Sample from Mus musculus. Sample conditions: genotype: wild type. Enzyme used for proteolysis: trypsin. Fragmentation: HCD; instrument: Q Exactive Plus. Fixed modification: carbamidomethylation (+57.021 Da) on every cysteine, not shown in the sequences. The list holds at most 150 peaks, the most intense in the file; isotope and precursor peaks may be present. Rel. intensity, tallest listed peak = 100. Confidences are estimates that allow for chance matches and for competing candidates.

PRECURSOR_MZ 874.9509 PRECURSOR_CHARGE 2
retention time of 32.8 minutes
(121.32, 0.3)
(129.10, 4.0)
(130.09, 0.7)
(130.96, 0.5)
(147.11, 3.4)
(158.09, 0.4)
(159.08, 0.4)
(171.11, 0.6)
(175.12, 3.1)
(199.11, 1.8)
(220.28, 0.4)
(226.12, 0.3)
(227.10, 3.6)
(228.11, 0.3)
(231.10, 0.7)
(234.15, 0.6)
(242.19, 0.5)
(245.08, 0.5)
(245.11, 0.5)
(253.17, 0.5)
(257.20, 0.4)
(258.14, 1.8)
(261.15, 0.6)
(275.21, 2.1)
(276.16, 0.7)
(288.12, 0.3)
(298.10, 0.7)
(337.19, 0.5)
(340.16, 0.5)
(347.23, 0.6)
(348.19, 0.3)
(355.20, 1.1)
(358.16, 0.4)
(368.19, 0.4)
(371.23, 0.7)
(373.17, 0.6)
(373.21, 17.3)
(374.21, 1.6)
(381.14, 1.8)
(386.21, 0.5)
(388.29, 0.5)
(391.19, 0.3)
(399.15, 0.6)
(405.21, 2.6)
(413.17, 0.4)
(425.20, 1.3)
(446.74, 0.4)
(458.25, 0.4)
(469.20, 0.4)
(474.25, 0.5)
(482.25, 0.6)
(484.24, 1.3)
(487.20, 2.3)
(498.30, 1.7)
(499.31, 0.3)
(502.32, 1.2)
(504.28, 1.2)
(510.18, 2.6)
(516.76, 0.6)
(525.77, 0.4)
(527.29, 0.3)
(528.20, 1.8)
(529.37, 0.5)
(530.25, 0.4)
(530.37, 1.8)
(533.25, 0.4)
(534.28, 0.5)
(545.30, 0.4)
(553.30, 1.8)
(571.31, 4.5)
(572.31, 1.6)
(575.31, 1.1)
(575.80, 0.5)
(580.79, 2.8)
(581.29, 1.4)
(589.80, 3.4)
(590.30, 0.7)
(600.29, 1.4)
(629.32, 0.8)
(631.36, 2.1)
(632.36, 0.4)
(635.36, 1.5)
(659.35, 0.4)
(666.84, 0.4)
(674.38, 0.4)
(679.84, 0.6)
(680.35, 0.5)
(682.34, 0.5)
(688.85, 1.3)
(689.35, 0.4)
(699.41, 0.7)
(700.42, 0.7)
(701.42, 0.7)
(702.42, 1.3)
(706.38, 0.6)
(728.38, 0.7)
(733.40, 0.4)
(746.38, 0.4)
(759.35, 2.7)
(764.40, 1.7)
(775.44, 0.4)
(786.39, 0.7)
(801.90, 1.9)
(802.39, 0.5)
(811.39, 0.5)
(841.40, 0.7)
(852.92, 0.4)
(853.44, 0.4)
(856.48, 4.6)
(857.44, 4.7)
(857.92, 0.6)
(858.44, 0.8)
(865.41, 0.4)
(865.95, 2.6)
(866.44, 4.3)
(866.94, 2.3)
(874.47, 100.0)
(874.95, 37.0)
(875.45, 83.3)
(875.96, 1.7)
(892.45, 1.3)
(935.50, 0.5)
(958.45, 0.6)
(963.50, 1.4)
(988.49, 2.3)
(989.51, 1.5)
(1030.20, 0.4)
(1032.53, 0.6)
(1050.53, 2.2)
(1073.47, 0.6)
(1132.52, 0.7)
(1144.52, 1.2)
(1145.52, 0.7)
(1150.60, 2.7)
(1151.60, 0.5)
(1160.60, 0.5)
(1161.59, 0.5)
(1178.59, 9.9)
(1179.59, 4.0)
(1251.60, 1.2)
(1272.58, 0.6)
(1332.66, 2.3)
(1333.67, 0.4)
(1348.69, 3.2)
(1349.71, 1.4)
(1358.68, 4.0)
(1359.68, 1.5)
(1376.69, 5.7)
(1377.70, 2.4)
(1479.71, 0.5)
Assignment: LRVEHEQASQPTPEK - 99%
Precursor error: +1.1 ppm; Explained intensity: 37%; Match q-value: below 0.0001; Neutral mass: 1747.887 Da
Matched peaks:
m/z 129.10: y1-H2O+
m/z 130.09: y1-NH3+
m/z 147.11: y1+
m/z 159.08: AS internal
m/z 171.11: PT-CO internal
m/z 199.11: PT internal
m/z 226.12: QP internal
m/z 227.10: PE internal
m/z 228.11: PE internal 13C
m/z 253.17: b2-NH3+
m/z 258.14: y2-H2O+
m/z 276.16: y2+
m/z 355.20: y3-H2O+
m/z 373.21: y3+
m/z 374.21: y3+ 13C
m/z 425.20: PTPE internal
m/z 446.74: b7++
m/z 474.25: y4+
m/z 482.25: b8++
m/z 484.24: y9-H2O++
m/z 498.30: b4+
m/z 499.31: b4+ 13C
m/z 516.76: b9-H2O++
m/z 525.77: b9++
m/z 553.30: y5-H2O+
m/z 571.31: y5+
m/z 572.31: y5+ 13C
m/z 580.79: b10-H2O++
m/z 581.29: b10-H2O++ 13C
m/z 589.80: b10++
m/z 590.30: b10++ 13C
m/z 629.32: b11-H2O++
m/z 635.36: b5+
m/z 679.84: b12-H2O++
m/z 680.35: b12-H2O++ 13C
m/z 682.34: y6-NH3+
m/z 688.85: b12++
m/z 764.40: b6+
m/z 801.90: b14++
m/z 857.44: y8+
m/z 858.44: y8+ 13C
m/z 866.44: precursor-NH3++
m/z 874.95: precursor++
m/z 935.50: a8+
m/z 963.50: b8+
m/z 1050.53: b9+
m/z 1150.60: a10+
m/z 1151.60: a10+ 13C
m/z 1178.59: b10+
m/z 1179.59: b10+ 13C
m/z 1251.60: y11+
m/z 1348.69: a12+
m/z 1349.71: a12+ 13C
m/z 1358.68: b12-H2O+
m/z 1359.68: b12-H2O+ 13C
m/z 1376.69: b12+
m/z 1377.70: b12+ 13C
m/z 1479.71: y13+